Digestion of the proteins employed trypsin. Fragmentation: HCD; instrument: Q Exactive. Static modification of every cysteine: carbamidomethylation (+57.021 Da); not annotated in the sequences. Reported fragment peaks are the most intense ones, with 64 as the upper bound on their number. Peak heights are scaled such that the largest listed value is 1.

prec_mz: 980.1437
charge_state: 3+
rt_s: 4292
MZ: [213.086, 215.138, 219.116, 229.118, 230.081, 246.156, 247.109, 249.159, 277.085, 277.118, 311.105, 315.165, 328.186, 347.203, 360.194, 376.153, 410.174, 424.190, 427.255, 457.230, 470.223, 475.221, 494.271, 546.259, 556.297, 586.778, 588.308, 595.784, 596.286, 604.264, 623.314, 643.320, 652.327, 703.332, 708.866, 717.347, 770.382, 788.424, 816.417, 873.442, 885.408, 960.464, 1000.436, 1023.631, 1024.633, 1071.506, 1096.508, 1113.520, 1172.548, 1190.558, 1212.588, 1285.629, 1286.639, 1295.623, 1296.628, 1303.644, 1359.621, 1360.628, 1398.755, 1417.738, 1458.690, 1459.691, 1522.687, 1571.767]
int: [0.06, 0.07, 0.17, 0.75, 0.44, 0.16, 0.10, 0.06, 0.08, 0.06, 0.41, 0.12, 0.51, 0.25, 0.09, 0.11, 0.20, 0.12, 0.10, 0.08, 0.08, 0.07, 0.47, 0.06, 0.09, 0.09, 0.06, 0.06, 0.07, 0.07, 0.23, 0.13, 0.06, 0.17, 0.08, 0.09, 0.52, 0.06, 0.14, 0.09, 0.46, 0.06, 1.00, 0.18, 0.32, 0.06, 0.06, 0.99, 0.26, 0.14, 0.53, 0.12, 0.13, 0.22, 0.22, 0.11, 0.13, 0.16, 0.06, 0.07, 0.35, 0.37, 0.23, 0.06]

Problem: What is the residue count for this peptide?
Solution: Peptide length = 25 residues.

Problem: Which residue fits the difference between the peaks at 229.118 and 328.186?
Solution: Difference 99.068, in line with valine (V) (residue mass 99.068).

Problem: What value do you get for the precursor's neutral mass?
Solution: Multiplying (m/z − 1.00728) by 3 gives a neutral mass of 2937.409 Da.

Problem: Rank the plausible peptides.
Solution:
  VEVVEM[+15.9949]LGSETLIYM[+15.9949]VIDDFEFTAR: very strong

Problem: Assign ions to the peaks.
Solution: 246.16: y(2)+ +AR, 347.20: y(3)+ +T, 494.27: y(4)+ +F, 623.31: y(5)+ +E, 770.38: y(6)+ +F, 885.41: y(7)+ +D, 1000.44: y(8)+ +D, 1113.52: y(9)+ +I, 1212.59: y(10)+ +V, 1359.62: y(11)+ +M[+15.9949], 1522.69: y(12)+ +Y, 229.12: b(2)+ +VE, 328.19: b(3)+ +V, 427.26: b(4)+ +V, 556.30: b(5)+ +E, 703.33: b(6)+ +M[+15.9949], 816.42: b(7)+ +L, 873.44: b(8)+ +G, 960.46: b(9)+ +S, 1190.56: b(11)+ +ET, 1303.64: b(12)+ +L, 1295.62: y(11)-CH4SO+, 1458.69: y(12)-CH4SO+, 1571.77: y(13)-CH4SO+, 1071.51: b(10)-H2O+, 1172.55: b(11)-H2O+, 1285.63: b(12)-H2O+, 788.42: a(7)+, 215.14: internal TL, 219.12: internal M[+15.9949]V-CO, 247.11: internal M[+15.9949]V, 277.09: internal EM[+15.9949], 277.12: internal FE, 311.11: internal YM[+15.9949], 360.19: internal M[+15.9949]VI, 376.15: internal VEM[+15.9949], 410.17: internal YM[+15.9949]V, 424.19: internal IYM[+15.9949], 457.23: internal EVVE, 475.22: internal VVEM[+15.9949], 1286.64: b(12)-H2O+ iso1, 1296.63: y(11)-CH4SO+ iso1, 1360.63: y(11)+ iso1, 1459.69: y(12)-CH4SO+ iso1

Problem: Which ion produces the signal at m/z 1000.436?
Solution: At m/z 1000.436 the ion is y(8)+, which denotes the last 8 residues (DDFEFTAR), charge 1+.